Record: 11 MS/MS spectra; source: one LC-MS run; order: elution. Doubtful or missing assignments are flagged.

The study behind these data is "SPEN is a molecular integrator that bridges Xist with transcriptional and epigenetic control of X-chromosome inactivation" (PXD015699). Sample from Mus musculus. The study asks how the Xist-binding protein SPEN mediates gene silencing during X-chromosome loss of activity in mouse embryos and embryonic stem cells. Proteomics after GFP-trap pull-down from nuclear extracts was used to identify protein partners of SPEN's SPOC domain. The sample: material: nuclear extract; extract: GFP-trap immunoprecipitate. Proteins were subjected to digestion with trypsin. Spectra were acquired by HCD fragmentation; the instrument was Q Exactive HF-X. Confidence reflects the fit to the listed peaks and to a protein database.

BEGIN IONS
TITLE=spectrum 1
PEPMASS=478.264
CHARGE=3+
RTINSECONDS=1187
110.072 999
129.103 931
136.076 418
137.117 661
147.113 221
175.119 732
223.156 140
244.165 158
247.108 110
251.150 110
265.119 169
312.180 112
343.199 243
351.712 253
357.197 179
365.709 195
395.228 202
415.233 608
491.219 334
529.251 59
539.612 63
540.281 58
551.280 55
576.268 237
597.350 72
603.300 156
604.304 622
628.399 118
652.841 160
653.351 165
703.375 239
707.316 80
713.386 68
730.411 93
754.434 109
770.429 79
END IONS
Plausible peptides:
1) KGRPPGHVLSNDR [0.90]
Bonds covered: 5 of 12 | Organism: Mus musculus
What each peak is:
175.119  y1
491.219  y4
604.304  y5
703.375  y6
652.841  y12^2
730.411  b7
365.709  b7^2
713.386  b7-17
357.197  b7-17^2
110.072  Imm-H

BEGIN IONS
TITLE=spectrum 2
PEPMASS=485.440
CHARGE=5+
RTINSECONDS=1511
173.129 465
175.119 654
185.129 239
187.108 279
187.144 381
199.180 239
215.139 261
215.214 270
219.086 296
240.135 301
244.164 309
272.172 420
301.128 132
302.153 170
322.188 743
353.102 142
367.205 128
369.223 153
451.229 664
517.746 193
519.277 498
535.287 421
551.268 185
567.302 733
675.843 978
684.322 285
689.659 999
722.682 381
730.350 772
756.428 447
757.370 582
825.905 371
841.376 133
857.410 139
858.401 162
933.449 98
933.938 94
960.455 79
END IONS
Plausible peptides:
1) VSAVSNSQHYPHRGSGGVHQYR [0.90]
Bonds covered: 9 of 21 | Organism: Mus musculus
What each peak is:
175.119  y1
302.153  y4^2
675.843  y12^2
757.370  y13^2
825.905  y14^2
933.449  y16^2
689.659  y18^3
722.682  y19^3
187.108  b2
240.135  b3-18

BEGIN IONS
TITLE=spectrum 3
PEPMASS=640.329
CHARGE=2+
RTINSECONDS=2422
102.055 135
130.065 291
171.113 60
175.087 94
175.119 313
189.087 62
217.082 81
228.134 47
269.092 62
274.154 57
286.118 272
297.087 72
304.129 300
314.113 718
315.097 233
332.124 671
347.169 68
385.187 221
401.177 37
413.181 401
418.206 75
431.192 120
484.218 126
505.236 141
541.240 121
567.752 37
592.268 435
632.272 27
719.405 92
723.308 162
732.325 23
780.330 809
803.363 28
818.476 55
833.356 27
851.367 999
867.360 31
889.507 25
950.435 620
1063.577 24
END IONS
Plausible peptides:
1) TDSSAVTQLTTR [0.90]
Bonds covered: 5 of 11 | Organism: Mus musculus
What each peak is:
175.119  y1
719.405  y6
818.476  y7
889.507  y8
1063.577  y10
217.082  b2
189.087  a2

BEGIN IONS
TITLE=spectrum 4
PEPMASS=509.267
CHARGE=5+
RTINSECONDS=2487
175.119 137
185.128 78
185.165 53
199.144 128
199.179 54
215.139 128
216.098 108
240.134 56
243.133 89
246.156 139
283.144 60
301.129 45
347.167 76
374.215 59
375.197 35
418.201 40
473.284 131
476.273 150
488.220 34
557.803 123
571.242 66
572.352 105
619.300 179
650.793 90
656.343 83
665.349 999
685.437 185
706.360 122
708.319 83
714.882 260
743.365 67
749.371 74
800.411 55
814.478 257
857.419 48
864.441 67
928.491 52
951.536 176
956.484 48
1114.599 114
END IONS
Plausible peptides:
1) ALIEMEKQQQDQVDRNIKEAR [0.90]
Bonds covered: 7 of 20 | Organism: Mus musculus
What each peak is:
175.119  y1
246.156  y2
375.197  y3
800.411  y13^2
864.441  y14^2
928.491  y15^2
185.128  b2
Likely interfering peptide: VVSQYHELVVQAR [z=3] - b2 199.144, y3 374.215, y4 473.284, y5 572.352, y6 685.437, y7 814.478, y8 951.536, b8 956.484, y9 1114.599

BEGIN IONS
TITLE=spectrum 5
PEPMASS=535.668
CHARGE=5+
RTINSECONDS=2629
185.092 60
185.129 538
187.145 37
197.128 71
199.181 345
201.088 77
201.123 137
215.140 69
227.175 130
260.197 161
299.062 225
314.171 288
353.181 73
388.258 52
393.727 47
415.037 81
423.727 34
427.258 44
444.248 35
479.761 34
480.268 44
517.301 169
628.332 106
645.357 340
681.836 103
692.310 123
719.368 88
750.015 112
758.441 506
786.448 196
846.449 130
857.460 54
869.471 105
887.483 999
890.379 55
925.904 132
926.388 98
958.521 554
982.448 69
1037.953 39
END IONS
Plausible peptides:
1) LLSLGVQLAEDDRHSHMTQGHSSR [0.60]
What each peak is:
890.379  y15^2
925.904  y16^2
982.448  y17^2
750.015  y20^3
227.175  b2
1037.953  y18-17^2
199.181  a2
Likely interfering peptide: LAELQEQLK [z=2] - b2 185.129, y2 260.197, b3 314.171, y3 388.258, b4 427.258, y4 517.301, y5 645.357, y6 758.441, y7 887.483, y8 958.521

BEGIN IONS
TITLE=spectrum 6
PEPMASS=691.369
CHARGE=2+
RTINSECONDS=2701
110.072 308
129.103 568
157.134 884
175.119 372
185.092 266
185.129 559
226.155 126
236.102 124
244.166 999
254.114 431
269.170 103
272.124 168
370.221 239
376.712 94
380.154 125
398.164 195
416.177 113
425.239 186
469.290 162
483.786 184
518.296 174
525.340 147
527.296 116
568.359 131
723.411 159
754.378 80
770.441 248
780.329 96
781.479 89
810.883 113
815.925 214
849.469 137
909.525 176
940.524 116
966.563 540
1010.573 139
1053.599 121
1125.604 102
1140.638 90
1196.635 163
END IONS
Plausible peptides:
1) GSPSSPVGSTPAIPK [0.90]
Bonds covered: 6 of 14
What each peak is:
244.166  y2
525.340  y5
770.441  y8
966.563  y10
483.786  y10^2
1053.599  y11
527.296  y11^2
1140.638  y12
416.177  b5
129.103  y1-18
226.155  y2-18
518.296  y11-18^2
398.164  b5-18
254.114  internal SPS-18
272.124  internal SPS

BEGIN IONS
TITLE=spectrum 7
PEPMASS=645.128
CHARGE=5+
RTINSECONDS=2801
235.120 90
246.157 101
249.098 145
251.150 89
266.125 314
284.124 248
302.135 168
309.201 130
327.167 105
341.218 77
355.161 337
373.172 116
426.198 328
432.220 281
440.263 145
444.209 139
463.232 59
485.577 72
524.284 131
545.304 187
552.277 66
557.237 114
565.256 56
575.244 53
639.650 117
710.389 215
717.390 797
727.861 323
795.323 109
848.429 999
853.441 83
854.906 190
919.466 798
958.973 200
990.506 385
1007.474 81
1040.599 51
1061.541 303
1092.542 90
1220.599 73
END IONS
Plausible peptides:
1) HQPESESLVGKIPDHLPHQSASHSVTTFR [0.90]
Bonds covered: 10 of 28 | Organism: Mus musculus
What each peak is:
524.284  y4
710.389  y6
1092.542  y10
1220.599  y11
727.861  y13^2
485.577  y13^3
958.973  y17^2
639.650  y17^3
266.125  b2
795.323  b7
1007.474  b9
552.277  b15^3
249.098  b2-17
355.161  internal QPE
463.232  internal IPDH

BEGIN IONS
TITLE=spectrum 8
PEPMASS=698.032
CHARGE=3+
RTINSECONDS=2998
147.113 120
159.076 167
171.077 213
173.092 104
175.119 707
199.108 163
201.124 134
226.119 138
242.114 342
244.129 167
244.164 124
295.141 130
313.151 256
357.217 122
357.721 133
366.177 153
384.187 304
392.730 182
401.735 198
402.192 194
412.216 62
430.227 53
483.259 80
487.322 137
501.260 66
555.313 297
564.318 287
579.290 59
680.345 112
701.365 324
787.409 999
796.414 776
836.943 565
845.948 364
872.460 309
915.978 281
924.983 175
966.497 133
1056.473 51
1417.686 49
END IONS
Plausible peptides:
1) AATSAVTAYEPLDSLDRRR [0.90]
Bonds covered: 7 of 18 | Organism: Mus musculus
What each peak is:
175.119  y1
487.322  y3
244.164  y3^2
401.735  y6^2
564.318  y9^2
796.414  y13^2
845.948  y14^2
924.983  y16^2
244.129  b3
392.730  y6-18^2
555.313  y9-18^2
701.365  y11-18^2
787.409  y13-18^2
836.943  y14-18^2
872.460  y15-18^2
915.978  y16-18^2
966.497  y17-18^2
226.119  b3-18
313.151  b4-18
384.187  b5-18
483.259  b6-18
159.076  internal SA
173.092  internal AT
201.124  internal VT

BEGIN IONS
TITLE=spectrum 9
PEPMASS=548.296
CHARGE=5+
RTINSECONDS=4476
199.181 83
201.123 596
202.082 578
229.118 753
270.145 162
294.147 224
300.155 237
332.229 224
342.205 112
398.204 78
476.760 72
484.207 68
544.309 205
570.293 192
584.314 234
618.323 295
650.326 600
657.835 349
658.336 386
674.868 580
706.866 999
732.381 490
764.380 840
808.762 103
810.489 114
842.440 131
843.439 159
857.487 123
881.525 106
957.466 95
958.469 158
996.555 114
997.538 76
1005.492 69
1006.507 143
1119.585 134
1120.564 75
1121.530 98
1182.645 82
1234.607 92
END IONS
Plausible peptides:
1) SNIDALLGRLEQIAEEQKANPDGKK [0.90]
Bonds covered: 6 of 24 | Organism: Mus musculus
What each peak is:
332.229  y3
544.309  y5
857.487  y8
657.835  y12^2
202.082  b2
1182.645  b11
484.207  b5-17
658.336  y12^2 iso1

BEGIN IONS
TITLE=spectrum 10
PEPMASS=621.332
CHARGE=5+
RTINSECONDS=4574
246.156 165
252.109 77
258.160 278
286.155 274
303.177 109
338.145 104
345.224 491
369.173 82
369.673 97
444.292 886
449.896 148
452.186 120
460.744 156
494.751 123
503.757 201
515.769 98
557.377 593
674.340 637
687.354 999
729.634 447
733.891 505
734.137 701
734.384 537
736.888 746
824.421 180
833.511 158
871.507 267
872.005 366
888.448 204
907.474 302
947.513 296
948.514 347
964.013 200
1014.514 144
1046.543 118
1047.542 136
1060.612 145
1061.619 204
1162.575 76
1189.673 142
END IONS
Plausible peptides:
1) AVPGELRTNHTLNNLVETLLREEAEGAR [0.90]
Bonds covered: 7 of 27 | Organism: Mus musculus
What each peak is:
246.156  y2
303.177  y3
515.769  y9^2
687.354  y12^2
736.888  y13^2
907.474  y16^2
964.013  y17^2
Likely interfering peptide: VWEAHNPLVDKQIDQFLVVAR [z=4] - b2 286.155, y3 345.224, y4 444.292, y5 557.377, b9 1046.543, y9 1060.612

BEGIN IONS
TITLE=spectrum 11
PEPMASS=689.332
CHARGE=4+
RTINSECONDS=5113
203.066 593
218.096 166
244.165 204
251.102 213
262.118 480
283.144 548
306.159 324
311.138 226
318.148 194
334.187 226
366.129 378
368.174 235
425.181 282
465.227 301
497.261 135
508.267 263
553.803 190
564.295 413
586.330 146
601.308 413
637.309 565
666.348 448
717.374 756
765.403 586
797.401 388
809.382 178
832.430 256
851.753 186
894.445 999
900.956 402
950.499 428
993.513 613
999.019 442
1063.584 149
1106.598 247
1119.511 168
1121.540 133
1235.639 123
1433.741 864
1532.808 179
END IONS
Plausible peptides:
1) SDYFNMPVHMVPTELVEKEFWR [0.99]
Bonds covered: 15 of 21
What each peak is:
508.267  y3
637.309  y4
765.403  y5
894.445  y6
993.513  y7
497.261  y7^2
1106.598  y8
553.803  y8^2
1235.639  y9
1433.741  y11
717.374  y11^2
1532.808  y12
832.430  y13^2
900.956  y14^2
950.499  y15^2
999.019  y16^2
666.348  y16^3
203.066  b2
366.129  b3
262.118  internal FN
283.144  internal YF-28
311.138  internal YF
334.187  internal PVH
368.174  internal VHM
425.181  internal YFN
465.227  internal MPVH
564.295  internal PVHMV